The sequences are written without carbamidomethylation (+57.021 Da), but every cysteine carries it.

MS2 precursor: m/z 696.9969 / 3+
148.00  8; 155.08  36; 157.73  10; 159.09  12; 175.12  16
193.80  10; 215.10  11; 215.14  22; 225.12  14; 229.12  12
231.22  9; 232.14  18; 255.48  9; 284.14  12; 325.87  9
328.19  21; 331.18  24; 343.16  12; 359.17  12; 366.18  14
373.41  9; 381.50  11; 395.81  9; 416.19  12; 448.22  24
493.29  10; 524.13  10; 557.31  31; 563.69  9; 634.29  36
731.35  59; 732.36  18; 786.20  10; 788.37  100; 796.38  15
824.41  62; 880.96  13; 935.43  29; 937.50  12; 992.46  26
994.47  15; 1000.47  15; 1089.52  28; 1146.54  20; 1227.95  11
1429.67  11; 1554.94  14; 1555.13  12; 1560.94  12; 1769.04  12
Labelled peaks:
- 155.08: int. GP
- 159.09: imm. W
- 175.12: y1
- 215.14: a2
- 225.12: b2-H2O
- 232.14: y2
- 284.14: int. PW
- 343.16: int. GLGD
- 359.17: int. GPGF
- 366.18: y6(2+)
- 448.22: y4
- 634.29: y5
- 731.35: y6
- 788.37: y7
- 796.38: b9
- 935.43: y8
- 992.46: y9
- 1000.47: b11
- 1089.52: y10
- 1146.54: y11
- 1429.67: y14-H2O
Top hit: EIGLGDGPGFGPGFGPWSEGR
Estimated confidence: almost certain
Modified residues: none | Chemical formula: C95H133N25O29 | Theoretical neutral mass: 2087.9701 Da | Explained intensity: 56% | Bonds covered: 11 of 20 | Species: Sparus aurata | Precursor neutral mass: 2087.969 Da | Order not shown by the fragments: E1-G9, S18-E19

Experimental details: Material from Sparus aurata was analysed. The sample: material: liver; trial: overcrowding; time: 54 days. Cleavage enzyme: trypsin. For these measurements the instrument was Q Exactive.